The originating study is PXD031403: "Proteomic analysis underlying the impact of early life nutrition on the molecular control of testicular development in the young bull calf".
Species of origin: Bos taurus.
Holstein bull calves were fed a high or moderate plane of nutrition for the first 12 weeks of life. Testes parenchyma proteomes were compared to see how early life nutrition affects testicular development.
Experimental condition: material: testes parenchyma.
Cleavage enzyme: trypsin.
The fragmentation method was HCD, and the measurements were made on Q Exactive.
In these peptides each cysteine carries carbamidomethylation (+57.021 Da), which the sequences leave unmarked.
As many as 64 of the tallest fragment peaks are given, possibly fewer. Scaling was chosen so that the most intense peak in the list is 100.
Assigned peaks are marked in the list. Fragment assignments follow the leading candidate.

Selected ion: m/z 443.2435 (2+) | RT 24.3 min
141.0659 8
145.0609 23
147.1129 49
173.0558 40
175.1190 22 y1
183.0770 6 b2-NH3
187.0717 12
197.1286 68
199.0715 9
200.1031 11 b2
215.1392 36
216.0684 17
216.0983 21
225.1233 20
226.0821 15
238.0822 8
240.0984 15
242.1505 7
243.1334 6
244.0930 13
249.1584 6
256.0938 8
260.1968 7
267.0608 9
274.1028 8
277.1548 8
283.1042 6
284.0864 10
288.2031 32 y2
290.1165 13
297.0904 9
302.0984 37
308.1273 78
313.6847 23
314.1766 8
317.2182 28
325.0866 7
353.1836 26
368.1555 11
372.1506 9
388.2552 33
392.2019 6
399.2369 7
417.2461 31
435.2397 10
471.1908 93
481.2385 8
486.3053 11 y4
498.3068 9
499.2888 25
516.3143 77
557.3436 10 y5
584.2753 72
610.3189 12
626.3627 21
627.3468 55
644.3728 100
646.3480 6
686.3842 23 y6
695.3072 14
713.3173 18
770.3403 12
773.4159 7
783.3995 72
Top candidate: AQEAPTLR (0.90)
PTMs: none; Calculated monoisotopic mass: 884.4716 Da; Bond coverage: 5 of 7; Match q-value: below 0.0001; Residues the ladder does not order: A1-Q2, P5-T6